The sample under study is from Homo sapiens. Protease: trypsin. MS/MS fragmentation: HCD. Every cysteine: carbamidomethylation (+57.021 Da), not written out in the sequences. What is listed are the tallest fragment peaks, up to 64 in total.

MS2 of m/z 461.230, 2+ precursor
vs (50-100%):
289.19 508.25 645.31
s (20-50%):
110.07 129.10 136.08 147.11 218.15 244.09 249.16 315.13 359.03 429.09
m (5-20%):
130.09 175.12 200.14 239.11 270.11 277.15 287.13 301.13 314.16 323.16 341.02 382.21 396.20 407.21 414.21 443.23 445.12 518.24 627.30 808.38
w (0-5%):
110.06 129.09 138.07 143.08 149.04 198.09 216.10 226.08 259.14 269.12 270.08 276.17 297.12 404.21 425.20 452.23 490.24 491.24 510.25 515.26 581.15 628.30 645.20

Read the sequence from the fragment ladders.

A neutral mass of 920.445 Da follows from the precursor at m/z 461.230 with charge 2+.

y ions read from the C-terminal end; the starting point is water plus a proton (19.018):
y1 175.12: +156.10 = R
y2 276.17: +101.05 = T
y3 407.21: +131.04 = M
y4 508.25: +101.04 = T
y5 645.31: +137.06 = H
y6 808.38: +163.07 = Y
From the final y ion to the whole peptide (MH+): 113.07 = L/I

We read the b series from the N-terminus, starting from a proton (1.007):
b2 277.15: +276.14 = perhaps L/I + Y (order unknown)
b3 414.21: +137.06 = H
b4 515.26: +101.05 = T
From the final b ion to the whole peptide (MH+ minus water): 388.18 = an unread stretch

Match: LYHTMTR, calculated mass 920.454 Da. Caveat: nothing in these steps tells L from I.

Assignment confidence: fairly confident
Ions assigned:
* 175.12 = y1+
* 276.17 = y2+
* 407.21 = y3+
* 508.25 = y4+
* 645.31 = y5+
* 323.16 = y5++
* 808.38 = y6+
* 277.15 = b2+
* 414.21 = b3+
* 515.26 = b4+
* 490.24 = y4-H2O+
* 627.30 = y5-H2O+
* 314.16 = y5-H2O++
* 259.14 = b2-H2O+
* 396.20 = b3-H2O+
* 628.30 = b5-H2O+
* 249.16 = a2+
* 452.23 = p-H2O++
* 239.11 = internal HT
* 301.13 = internal YH
* 110.07 = imm. H
* 136.08 = imm. Y